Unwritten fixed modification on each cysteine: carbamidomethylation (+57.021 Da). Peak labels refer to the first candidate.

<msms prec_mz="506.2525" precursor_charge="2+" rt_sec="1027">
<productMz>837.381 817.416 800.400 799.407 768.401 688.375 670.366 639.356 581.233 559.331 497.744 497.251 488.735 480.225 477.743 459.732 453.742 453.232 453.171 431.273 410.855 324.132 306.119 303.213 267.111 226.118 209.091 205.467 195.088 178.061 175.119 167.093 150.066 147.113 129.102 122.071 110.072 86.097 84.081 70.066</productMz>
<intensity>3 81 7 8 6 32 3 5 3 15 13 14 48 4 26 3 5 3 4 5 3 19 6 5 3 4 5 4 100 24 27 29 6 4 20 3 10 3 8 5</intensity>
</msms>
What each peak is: y1 (175.119); y2 (303.213); y3 (431.273); y4 (559.331); y5 (688.375); y6 (817.416); y7 2+ (477.743); b2 (195.088); b3 (324.132); b4 (453.171); b5 (581.233); b7 (837.381); y5-H2O (670.366); y6-H2O (799.407); b3-H2O (306.119); a2 (167.093); prec-H2O 2+ (497.251); prec-NH3 2+ (497.744); int. HE (267.111); imm. K-NH3 (84.081); imm. H (110.072)
Peptide: GHEEQQKR
Certainty: almost certain, 99%
Lower-ranked matches: none close
Chemical formula: C40H66N16O15 | Share of listed intensity explained: 72% | Cleavages seen: 7 of 7 | Protein: Reticulocalbin-2 (RCN2, Q14257) | Residues: 58-65 | Precursor neutral mass: 1010.490 Da | Specificity: one end was not made by the enzyme

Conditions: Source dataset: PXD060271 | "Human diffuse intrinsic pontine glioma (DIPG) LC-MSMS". Organism(s): Homo sapiens. Proteolytic enzyme: trypsin. Spectra were acquired by HCD fragmentation; the instrument was Q Exactive HF.